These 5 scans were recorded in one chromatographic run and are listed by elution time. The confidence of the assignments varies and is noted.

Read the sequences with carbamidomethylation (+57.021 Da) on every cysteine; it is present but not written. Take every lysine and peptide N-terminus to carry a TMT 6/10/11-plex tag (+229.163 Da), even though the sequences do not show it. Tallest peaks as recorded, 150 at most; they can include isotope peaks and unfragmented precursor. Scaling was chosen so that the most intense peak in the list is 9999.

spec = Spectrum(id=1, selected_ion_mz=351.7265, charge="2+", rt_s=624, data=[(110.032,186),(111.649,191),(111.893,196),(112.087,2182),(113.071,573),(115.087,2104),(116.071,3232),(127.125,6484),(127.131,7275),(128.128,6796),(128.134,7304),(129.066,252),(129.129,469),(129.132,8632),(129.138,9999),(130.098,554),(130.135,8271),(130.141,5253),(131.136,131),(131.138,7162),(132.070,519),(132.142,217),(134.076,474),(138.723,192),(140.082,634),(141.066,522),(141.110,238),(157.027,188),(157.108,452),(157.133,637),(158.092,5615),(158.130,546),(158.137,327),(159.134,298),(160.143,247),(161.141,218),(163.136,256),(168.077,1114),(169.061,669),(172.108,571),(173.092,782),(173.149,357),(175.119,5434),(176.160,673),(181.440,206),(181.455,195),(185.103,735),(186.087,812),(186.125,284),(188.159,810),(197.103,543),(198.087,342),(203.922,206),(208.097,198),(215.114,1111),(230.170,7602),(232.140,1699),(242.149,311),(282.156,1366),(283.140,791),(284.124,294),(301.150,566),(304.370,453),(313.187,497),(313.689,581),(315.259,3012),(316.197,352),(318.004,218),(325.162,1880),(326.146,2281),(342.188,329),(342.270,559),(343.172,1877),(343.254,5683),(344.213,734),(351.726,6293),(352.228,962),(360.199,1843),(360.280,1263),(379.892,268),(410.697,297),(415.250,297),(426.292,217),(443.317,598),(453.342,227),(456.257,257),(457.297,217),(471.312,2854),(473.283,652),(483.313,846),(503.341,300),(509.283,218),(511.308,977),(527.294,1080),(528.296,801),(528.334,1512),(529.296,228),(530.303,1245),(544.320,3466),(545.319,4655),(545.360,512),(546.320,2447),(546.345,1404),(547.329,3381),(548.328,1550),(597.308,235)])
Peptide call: none found

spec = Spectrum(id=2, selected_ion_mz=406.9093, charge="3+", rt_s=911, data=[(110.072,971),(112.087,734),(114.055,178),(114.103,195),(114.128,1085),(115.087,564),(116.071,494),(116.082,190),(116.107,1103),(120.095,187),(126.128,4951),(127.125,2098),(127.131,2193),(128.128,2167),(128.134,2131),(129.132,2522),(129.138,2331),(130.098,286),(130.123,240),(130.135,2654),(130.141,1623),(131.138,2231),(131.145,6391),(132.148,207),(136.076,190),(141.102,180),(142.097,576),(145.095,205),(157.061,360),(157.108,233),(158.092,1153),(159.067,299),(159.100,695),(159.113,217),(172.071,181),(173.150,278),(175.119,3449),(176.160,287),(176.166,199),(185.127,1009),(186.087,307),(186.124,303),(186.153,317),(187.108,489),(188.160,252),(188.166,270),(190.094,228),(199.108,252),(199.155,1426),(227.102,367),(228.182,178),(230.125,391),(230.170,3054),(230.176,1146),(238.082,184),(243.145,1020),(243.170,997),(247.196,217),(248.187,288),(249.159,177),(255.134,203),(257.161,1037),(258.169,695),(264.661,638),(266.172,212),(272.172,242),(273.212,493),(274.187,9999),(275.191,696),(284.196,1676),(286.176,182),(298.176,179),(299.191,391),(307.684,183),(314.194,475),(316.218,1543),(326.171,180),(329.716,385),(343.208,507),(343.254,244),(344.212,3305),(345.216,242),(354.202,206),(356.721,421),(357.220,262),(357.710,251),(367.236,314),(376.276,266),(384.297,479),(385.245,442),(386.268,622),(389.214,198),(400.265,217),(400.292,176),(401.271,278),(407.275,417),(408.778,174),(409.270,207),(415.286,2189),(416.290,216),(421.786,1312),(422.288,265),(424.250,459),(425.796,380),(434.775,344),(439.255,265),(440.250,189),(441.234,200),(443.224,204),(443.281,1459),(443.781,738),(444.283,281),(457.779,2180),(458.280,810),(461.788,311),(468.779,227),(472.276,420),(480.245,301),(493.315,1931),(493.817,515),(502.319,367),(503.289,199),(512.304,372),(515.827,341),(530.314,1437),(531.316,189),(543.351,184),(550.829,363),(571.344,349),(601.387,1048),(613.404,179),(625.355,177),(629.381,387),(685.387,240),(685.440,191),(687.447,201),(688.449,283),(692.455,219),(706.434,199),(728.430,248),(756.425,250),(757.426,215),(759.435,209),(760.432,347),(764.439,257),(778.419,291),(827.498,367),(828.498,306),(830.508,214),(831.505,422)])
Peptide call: no peptide assigned

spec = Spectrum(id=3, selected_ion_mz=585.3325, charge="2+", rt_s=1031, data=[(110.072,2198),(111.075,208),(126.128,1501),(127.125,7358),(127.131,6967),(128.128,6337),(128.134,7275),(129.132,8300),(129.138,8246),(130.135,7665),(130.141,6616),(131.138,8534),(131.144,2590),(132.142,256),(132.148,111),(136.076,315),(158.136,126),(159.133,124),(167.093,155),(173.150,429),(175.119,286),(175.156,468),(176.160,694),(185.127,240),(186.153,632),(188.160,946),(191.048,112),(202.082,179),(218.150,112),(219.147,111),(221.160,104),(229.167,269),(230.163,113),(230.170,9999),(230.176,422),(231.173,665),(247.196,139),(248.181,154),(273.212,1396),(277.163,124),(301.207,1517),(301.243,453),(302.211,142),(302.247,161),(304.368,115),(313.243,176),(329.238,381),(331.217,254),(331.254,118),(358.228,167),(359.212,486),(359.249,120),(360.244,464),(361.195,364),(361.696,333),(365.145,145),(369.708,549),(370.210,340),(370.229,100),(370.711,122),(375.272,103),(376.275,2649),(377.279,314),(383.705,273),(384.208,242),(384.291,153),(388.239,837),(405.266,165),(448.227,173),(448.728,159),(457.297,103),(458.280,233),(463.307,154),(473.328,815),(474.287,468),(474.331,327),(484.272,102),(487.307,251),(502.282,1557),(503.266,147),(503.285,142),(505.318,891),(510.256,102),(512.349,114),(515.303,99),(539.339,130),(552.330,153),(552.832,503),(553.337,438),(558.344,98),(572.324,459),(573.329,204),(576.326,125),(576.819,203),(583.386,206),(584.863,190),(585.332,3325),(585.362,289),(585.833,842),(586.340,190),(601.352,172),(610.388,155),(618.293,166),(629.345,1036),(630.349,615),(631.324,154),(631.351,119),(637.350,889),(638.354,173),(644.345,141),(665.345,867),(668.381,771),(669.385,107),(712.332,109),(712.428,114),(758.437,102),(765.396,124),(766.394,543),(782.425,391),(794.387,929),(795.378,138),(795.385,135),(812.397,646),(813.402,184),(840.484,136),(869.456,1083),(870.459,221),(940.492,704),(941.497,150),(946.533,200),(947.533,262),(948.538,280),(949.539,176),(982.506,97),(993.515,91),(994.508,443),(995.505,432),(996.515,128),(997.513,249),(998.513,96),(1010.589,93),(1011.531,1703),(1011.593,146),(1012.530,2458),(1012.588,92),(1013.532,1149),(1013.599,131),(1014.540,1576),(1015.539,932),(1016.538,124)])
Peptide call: none found

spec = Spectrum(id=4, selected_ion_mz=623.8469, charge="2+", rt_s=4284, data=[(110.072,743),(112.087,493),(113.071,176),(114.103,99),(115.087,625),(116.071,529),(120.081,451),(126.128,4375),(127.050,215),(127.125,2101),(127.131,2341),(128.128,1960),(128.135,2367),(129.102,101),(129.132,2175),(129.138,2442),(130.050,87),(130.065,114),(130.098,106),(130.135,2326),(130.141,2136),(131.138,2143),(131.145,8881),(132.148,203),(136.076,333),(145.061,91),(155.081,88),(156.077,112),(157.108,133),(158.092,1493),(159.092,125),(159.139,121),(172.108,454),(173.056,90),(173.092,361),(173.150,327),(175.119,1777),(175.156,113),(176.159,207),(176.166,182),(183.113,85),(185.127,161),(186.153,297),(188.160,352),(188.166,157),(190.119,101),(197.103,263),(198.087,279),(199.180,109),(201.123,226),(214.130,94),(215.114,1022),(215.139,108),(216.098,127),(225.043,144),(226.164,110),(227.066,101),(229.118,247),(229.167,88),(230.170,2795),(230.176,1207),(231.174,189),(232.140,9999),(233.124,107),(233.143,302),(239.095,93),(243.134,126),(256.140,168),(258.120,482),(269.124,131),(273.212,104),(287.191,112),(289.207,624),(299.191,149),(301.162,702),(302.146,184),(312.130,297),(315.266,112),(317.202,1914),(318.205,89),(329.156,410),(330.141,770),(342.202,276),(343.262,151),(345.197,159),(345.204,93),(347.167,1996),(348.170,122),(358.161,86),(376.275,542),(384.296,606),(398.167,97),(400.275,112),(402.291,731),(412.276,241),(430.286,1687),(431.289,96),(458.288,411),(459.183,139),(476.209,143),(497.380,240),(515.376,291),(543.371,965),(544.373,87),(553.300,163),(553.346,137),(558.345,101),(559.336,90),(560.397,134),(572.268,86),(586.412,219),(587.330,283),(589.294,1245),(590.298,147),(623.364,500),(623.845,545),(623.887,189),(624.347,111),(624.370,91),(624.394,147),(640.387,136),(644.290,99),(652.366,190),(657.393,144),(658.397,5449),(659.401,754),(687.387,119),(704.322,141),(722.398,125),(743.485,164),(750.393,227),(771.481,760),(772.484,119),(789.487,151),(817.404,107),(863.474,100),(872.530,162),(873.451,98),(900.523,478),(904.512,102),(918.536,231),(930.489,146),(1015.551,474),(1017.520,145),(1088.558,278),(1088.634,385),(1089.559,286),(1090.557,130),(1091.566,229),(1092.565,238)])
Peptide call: SLEDEIVGR (0.25)
What each peak is: [(175.119, "y1 +R"), (232.140, "y2 +G"), (817.404, "y7"), (930.489, "y8 +L"), (317.202, "b1 +S"), (430.286, "b2 +L"), (1015.551, "b7"), (157.108, "y1-H2O"), (158.092, "y1-NH3"), (214.130, "y2-H2O"), (215.114, "y2-NH3"), (412.276, "b2-H2O"), (289.207, "a1"), (402.291, "a2"), (623.845, "precursor++"), (342.202, "int EIV"), (358.161, "int LED"), (112.087, "Imm-R-NH3"), (230.170, "intact tag"), (126.128, "reporter ion"), (127.125, "reporter ion"), (127.131, "reporter ion"), (128.128, "reporter ion"), (128.135, "reporter ion"), (129.132, "reporter ion"), (129.138, "reporter ion"), (130.135, "reporter ion"), (130.141, "reporter ion"), (131.138, "reporter ion"), (131.145, "reporter ion"), (132.148, "reporter ion isotope"), (231.174, "intact tag isotope"), (233.143, "y2 isotope"), (318.205, "b1 isotope"), (431.289, "b2 isotope"), (624.347, "precursor++ isotope")]

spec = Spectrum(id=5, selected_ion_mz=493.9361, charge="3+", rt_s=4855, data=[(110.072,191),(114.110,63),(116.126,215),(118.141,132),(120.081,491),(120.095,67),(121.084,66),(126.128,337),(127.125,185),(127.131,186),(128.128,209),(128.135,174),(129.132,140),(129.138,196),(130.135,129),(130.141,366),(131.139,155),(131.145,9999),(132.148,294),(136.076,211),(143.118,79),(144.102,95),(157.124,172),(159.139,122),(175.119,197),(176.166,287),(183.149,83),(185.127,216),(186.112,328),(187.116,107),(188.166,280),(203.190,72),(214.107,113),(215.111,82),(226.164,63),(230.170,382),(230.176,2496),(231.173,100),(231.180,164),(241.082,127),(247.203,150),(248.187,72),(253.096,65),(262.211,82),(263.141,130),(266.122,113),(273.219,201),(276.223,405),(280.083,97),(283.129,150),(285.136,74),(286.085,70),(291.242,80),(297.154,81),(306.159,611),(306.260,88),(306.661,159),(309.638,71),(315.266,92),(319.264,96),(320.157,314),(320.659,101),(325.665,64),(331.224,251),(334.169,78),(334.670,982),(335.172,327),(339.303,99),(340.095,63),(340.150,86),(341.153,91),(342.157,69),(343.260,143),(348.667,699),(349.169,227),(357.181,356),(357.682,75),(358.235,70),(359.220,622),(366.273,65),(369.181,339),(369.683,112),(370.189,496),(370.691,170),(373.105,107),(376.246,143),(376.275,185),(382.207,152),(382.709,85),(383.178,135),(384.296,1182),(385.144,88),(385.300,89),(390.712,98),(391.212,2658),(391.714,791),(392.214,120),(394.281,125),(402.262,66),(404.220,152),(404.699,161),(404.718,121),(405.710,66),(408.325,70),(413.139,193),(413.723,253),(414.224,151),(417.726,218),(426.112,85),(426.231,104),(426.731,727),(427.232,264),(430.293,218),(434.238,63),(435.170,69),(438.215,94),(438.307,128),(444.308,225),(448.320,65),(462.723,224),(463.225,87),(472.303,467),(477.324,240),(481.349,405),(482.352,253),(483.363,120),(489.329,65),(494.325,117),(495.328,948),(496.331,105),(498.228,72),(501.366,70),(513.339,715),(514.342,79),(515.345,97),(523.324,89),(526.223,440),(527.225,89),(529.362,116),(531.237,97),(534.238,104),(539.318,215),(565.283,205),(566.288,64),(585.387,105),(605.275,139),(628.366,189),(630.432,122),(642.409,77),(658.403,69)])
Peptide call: no peptide assigned

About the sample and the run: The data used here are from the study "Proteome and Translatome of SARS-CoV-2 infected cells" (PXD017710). Origin (species): Homo sapiens. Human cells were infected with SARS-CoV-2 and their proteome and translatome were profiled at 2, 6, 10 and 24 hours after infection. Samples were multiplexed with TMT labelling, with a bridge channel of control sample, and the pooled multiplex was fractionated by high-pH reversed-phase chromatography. Sample details: run type: fraction series; material: cells; fraction: 3. Proteins were digested with trypsin. Note that the data were acquired on Q Exactive HF with HCD fragmentation.